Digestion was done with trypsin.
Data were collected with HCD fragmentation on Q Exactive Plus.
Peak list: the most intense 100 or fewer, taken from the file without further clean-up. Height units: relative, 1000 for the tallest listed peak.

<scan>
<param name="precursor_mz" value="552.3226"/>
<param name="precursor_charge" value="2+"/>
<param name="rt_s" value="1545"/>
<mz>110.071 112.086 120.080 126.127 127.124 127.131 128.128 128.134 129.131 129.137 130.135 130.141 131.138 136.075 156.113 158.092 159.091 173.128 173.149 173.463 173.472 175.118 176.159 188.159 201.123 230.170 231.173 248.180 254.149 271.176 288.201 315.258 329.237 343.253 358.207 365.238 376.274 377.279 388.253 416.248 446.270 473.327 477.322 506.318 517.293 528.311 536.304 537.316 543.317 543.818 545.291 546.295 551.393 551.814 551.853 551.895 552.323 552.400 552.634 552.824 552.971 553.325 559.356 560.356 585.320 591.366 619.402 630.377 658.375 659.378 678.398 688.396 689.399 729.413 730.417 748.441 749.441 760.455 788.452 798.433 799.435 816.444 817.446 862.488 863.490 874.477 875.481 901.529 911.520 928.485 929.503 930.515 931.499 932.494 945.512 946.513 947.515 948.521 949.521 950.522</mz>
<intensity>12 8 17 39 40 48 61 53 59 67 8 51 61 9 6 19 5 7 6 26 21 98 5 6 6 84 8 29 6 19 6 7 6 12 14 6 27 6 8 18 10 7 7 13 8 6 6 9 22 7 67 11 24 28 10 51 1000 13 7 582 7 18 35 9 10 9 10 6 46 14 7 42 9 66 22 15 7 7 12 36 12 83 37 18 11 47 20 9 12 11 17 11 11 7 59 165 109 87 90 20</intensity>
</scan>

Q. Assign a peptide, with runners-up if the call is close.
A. {"[+229.1629]-WEIASLR": "99%"}

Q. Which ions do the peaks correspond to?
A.
112.09  imm R-NH3
126.13  reporter
127.12  reporter
127.13  reporter
128.13  reporter
128.13  reporter
129.13  reporter
129.14  reporter
130.14  reporter
130.14  reporter
131.14  reporter
158.09  y1-NH3
159.09  imm W
175.12  y1
230.17  whole tag
231.17  whole tag isotope
271.18  y2-NH3
288.20  y2
358.21  y3-NH3
388.25  a1
416.25  b1
446.27  y4
517.29  a2
543.32  prec-H2O++
543.82  prec-H2O++ isotope
545.29  b2
546.30  b2 isotope
552.32  prec++
552.82  prec++ isotope
553.33  prec++ 2nd isotope
559.36  y5
560.36  y5 isotope
630.38  a3
658.38  b3
659.38  b3 isotope
688.40  y6
689.40  y6 isotope
729.41  b4
730.42  b4 isotope
788.45  a5
798.43  b5-H2O
799.44  b5-H2O isotope
816.44  b5
817.45  b5 isotope
911.52  b6-H2O

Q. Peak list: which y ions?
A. y1, y2, y4, y5 and y6.